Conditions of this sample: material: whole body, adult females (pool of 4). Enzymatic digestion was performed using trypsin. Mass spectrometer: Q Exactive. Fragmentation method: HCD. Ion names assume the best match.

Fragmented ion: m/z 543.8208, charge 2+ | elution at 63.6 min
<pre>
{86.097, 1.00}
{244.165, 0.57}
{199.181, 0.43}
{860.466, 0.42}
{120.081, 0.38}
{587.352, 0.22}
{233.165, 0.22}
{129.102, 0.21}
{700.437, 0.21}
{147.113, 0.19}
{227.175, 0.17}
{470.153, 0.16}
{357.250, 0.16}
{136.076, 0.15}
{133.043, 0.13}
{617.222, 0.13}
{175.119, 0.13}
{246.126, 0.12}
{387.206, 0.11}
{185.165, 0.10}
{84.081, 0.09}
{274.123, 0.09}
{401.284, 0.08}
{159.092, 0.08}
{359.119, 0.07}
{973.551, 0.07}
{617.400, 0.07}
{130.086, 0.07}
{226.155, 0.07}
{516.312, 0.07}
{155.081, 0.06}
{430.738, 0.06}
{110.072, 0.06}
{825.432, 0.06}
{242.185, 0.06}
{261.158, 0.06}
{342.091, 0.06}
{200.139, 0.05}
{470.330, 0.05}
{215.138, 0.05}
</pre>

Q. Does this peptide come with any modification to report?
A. Yes - carbamidomethylation on C3.

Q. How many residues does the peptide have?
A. Residues: 9.

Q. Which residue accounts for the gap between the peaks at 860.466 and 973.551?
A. Between the peaks lies a gap of 113.085, matching leucine or isoleucine (L/I), for which the residue mass is 113.084.

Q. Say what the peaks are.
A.
| m/z | ion |
|---|---|
| 86.097 | imm L/I |
| 133.043 | imm C(cam) |
| 175.119 | y1 |
| 199.181 | a2 |
| 227.175 | b2 |
| 246.126 | internal-LC[Carbamidomethyl]-CO |
| 274.123 | internal-LC[Carbamidomethyl] |
| 387.206 | b3 |
| 401.284 | y3 |
| 430.738 | y7²⁺ |
| 516.312 | y4 |
| 587.352 | y5 |
| 700.437 | y6 |
| 860.466 | y7 |
| 973.551 | y8 |

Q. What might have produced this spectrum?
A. ILC[Carbamidomethyl]LADIIR - almost certain

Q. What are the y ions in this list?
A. y1, y3, y4, y5, y6, y7 and y8.

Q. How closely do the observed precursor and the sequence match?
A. The expected m/z is 543.8206, making the error +0.3 ppm.

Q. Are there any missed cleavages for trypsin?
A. No site was missed.